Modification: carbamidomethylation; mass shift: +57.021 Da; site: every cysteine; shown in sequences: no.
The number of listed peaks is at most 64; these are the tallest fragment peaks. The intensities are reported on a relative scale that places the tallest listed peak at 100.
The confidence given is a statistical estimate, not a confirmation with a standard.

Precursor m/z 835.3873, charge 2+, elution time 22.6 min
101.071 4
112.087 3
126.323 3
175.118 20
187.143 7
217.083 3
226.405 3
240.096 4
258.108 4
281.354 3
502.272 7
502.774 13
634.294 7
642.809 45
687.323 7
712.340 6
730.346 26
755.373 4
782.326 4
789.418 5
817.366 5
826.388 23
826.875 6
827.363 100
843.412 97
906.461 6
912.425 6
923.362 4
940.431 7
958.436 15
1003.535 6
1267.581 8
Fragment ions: {"y1 +R": 175.12, "y7": 687.32, "y9 +GV": 843.41, "y10 +D": 958.44, "y13^2 +P[+15.9949]GR": 642.81, "b8": 712.34, "b9 +D": 827.36, "y10-H2O": 940.43, "y13-NH3": 1267.58, "y13-NH3^2": 634.29, "a2": 101.07, "parent-H2O^2": 826.39, "parent-NH3^2": 826.88, "internal-AGE-H2O": 240.10, "internal-AGE": 258.11, "imm. R-NH3": 112.09}
Leading candidate: GAAGEP[+15.9949]GRDGVPGGP[+15.9949]GMR
Confidence: 20%
Other candidates: GAAGEP[+15.9949]GRDGVP[+15.9949]GGPGMR, probability 20%
The fragments leave the site open.
Neutral mass: 1668.760 Da

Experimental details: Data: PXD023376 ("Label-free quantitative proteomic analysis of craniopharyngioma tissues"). The sample material stems from Homo sapiens. Sample conditions: material: tumor tissue; clinical group: adamantinomatous craniopharyngioma. Proteolysis was carried out with trypsin. Fragment spectra were generated by HCD and measured on Q Exactive Plus.